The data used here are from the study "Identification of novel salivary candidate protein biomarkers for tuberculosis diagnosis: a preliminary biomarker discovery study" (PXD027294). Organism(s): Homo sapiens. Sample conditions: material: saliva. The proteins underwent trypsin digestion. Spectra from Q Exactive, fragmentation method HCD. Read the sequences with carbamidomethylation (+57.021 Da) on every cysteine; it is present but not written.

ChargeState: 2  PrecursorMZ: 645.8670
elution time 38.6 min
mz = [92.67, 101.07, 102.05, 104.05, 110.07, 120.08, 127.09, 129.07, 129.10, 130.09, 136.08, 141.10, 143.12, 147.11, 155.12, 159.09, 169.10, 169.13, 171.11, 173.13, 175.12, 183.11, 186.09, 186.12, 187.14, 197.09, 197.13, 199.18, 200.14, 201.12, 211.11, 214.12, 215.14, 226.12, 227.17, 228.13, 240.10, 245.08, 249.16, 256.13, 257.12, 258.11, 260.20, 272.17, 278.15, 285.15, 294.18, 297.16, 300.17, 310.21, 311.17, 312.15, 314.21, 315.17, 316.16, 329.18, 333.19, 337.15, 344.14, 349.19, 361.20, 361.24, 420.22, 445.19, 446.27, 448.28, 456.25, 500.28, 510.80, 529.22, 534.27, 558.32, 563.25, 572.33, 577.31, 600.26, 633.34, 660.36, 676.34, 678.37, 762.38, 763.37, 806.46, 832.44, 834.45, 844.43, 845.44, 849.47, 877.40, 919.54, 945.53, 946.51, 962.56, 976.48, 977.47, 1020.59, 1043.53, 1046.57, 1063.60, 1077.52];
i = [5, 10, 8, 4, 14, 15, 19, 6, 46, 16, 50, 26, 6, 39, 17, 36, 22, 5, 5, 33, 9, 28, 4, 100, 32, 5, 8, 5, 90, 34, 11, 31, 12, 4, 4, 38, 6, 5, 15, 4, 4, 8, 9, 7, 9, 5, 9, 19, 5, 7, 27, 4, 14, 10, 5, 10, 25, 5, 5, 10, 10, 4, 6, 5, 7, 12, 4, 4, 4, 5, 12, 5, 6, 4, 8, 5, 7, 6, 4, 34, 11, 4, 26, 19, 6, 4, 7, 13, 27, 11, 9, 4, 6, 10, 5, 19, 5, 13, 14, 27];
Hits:
- NLTIK[Carbamyl]TESTLK - 0.90
Modifications: carbamylation on K5 | Molecular formula: C55H99N15O20 | Theoretical neutral mass: 1289.7191 Da | Explained intensity: 31% | Bond coverage: 9 of 10 | Precursor neutral mass: 1289.719 Da | Order taken from the database: N1-L2
Annotated peaks:
  102.05 imm(E)
  129.10 y1-H2O
  130.09 y1-NH3
  147.11 y1
  200.14 a2
  211.11 b2-NH3
  228.13 b2
  260.20 y2
  311.17 b3-H2O
  312.15 b3-NH3
  329.18 b3
  361.24 y3
  448.28 y4
  577.31 y5
  660.36 y6-H2O
  678.37 y6
  832.44 y7-NH3
  849.47 y7
  945.53 y8-NH3
  962.56 y8
  1046.57 y9-NH3
  1063.60 y9